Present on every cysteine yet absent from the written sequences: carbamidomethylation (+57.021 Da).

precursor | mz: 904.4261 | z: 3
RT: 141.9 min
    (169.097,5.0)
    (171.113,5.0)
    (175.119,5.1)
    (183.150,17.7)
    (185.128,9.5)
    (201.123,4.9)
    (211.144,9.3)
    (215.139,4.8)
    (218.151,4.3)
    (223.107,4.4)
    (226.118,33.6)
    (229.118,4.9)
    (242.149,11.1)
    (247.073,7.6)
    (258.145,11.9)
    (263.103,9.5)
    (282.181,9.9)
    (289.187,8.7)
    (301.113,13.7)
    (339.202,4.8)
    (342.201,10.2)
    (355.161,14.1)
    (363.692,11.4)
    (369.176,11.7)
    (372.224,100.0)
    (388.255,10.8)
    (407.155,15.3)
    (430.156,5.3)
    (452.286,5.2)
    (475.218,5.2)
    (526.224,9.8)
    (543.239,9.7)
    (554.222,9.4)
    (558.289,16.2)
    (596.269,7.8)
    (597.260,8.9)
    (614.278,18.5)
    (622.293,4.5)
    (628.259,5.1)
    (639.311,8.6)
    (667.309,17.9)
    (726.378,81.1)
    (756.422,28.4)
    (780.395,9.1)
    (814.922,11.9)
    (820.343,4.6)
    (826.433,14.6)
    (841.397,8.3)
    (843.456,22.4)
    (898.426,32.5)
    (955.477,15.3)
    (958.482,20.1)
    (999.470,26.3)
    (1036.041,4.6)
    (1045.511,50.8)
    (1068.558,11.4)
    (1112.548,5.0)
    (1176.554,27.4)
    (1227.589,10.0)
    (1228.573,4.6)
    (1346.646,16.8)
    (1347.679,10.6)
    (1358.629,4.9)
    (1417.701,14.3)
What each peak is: y3 +PQK at 372.224 | y5 +GE at 558.289 | y7 +PA at 726.378 | y7^2 at 363.692 | y8 +D at 841.397 | y9 +G at 898.426 | y10 +T at 999.470 | y11 +L at 1112.548 | y12 +D at 1227.589 | y13 +M at 1358.629 | b4 at 407.155 | b5 +F at 554.222 | b6 +L at 667.309 | b7 +I at 780.395 | y2-NH3 at 258.145 | a6 at 639.311 | PAG internal at 226.118 | EPQ internal at 355.161
Sequences that fit:
#1 AGYDFLIQGMSGIMDLTGDPAGEPQK, probability 0.99
Modifications: none
Molecular formula: C118H183N29O40S2
Precursor error: -2.0 ppm
Intensity explained: 45%
Bond coverage: 13 of 25
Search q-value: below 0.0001
Protein: CAIB/BAIF family protein (SPO0820, Q5LV82)
Taxon: Ruegeria pomeroyi
Stretches of unproven order: A1-D4, Q8-I13, P20-A21, G22-E23, P24-K26

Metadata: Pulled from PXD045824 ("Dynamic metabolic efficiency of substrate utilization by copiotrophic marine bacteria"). Species in the dataset: Alteromonas macleodii and Ruegeria pomeroyi DSS-3. Two copiotrophic marine bacteria, Ruegeria pomeroyi DSS-3 and Alteromonas macleodii MIT1002, were grown in batch culture on glucose, acetate, or both at equal carbon equivalents. Growth, uptake, respiration and gene and protein expression were followed through the growth cycle to understand determinants of bacterial growth and carbon use efficiency. Proteomes of biological triplicates were measured by label-free LC-MS/MS. Sample details: strain: DSS-3; material: cells; medium: acetate. The proteins had been digested by trypsin. The peptides were measured on Orbitrap Fusion.